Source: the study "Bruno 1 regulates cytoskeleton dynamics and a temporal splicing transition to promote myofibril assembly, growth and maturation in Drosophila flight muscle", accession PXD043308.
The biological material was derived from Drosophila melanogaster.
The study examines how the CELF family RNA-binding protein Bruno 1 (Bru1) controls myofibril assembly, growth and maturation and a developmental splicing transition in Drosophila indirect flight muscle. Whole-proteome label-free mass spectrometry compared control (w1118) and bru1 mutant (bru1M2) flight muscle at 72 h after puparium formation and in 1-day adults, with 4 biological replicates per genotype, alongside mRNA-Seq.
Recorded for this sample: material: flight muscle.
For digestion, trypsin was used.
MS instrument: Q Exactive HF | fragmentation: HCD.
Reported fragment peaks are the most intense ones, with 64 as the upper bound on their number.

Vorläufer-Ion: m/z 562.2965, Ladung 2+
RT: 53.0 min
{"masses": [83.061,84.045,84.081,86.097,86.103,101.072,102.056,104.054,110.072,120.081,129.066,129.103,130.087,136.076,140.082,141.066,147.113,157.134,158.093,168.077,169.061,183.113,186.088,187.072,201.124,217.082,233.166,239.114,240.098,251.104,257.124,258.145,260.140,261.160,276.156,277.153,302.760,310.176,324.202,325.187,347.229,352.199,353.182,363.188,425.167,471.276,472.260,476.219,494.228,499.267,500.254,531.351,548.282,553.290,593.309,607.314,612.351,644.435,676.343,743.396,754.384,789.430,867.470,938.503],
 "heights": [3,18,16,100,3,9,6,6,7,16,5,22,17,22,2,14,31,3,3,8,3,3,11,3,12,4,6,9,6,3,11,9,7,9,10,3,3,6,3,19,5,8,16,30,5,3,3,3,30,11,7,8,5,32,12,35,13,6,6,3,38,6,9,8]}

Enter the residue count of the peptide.
The peptide has 10 residues.

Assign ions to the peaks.
E-H2O immonium 84.045
K-NH3 immonium 84.081
L/I immonium 86.097
a1+ 101.072
E immonium 102.056
M immonium 104.054
F immonium 120.081
internal GA 129.066
y1-H2O+ 129.103
y1-NH3+ 130.087
y1+ 147.113
a2+ 158.093
b2-H2O+ 168.077
b2-NH3+ 169.061
b2+ 186.088
internal SE 217.082
internal LF-CO 233.166
b3-H2O+ 239.114
b3-NH3+ 240.098
b3+ 257.124
y2-H2O+ 258.145
internal LF 261.160
y2+ 276.156
b4-H2O+ 352.199
b4-NH3+ 353.182
y3+ 363.188
y4-H2O+ 476.219
y4+ 494.228
b5-H2O+ 499.267
b5-NH3+ 500.254
parent-H2O++ 553.290
y5+ 607.314
b6-H2O+ 612.351
b7-H2O+ 743.396
y6+ 754.384
y7+ 867.470
y8+ 938.503

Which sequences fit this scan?
QGALFLMSEK
Confidence: 0.99